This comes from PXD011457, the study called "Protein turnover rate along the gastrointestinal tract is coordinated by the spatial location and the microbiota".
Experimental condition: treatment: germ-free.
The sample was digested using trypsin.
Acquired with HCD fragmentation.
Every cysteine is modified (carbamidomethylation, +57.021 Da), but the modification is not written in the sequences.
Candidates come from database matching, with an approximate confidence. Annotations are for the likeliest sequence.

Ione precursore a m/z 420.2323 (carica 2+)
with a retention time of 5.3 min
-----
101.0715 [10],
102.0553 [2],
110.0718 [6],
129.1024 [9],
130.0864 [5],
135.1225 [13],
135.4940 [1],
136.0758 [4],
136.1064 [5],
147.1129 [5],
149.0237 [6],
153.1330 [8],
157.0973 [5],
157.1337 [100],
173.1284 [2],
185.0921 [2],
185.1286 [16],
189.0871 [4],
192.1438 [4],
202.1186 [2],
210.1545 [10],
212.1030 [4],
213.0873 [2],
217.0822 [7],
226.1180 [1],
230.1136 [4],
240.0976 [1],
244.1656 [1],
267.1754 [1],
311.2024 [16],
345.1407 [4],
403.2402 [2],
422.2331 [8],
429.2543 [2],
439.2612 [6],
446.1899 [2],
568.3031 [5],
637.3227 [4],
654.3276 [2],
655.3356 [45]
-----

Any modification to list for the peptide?
Yes; a heavy SILAC label on K8.

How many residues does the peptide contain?
Its length is 8 residues.

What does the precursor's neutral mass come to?
838.450 Da, from (m/z − 1.00728) × 2.

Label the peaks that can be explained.
a2 at 157.1337 | y6 at 655.3356 | y3 at 311.2024 | b2 at 185.1286 | y1-H2O at 135.1225 | y2 at 210.1545 | imm(Q) at 101.0715 | y4-NH3 at 422.2331 | y1 at 153.1330 | int(SE) at 217.0822 | y4 at 439.2612 | y1-NH3 at 136.1064 | y5 at 568.3031 | int(SEQ) at 345.1407 | y6-H2O at 637.3227 | int(SE-CO) at 189.0871 | y2-H2O at 192.1438 | int(QT) at 230.1136 | int(QT-H2O) at 212.1030 | int(SEQT) at 446.1899 | imm(E) at 102.0553 | int(QT-CO) at 202.1186 | a3 at 244.1656

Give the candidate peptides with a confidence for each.
AISEQTGK[Label:13C(6)], 99%

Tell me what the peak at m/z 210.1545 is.
What appears at m/z 210.1545 is y2, namely the last 2 residues (GK), charge 1+.